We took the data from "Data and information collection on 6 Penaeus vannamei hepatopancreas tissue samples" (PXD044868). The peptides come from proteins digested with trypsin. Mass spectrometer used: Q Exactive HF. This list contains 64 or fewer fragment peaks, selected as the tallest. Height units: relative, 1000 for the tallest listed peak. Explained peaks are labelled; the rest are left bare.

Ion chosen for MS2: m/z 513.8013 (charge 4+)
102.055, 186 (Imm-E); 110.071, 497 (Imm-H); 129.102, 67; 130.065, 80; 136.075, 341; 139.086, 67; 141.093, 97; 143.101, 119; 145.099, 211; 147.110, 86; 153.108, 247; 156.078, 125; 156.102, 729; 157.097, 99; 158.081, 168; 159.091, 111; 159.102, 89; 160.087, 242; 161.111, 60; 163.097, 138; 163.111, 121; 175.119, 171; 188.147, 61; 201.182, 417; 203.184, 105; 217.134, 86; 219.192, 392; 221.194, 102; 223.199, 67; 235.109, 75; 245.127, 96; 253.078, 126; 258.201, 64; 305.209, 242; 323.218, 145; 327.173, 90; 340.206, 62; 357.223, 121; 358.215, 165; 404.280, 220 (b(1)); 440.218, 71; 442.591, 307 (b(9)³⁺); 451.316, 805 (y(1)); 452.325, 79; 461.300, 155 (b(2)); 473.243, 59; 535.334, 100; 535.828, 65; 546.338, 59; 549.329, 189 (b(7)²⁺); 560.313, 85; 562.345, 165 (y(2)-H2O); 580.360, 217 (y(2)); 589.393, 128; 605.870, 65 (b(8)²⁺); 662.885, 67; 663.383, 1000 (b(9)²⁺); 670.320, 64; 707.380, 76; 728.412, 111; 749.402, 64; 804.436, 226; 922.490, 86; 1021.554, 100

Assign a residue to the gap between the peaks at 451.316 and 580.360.
Taking the difference yields 129.044, in agreement with glutamate (E), residue mass 129.043.

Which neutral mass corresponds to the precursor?
In daltons, 2051.176, from (m/z − 1.00728) × 4.

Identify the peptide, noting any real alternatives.
* (itraq8)-VGHFRPVLDFEK(itraq8) [confident]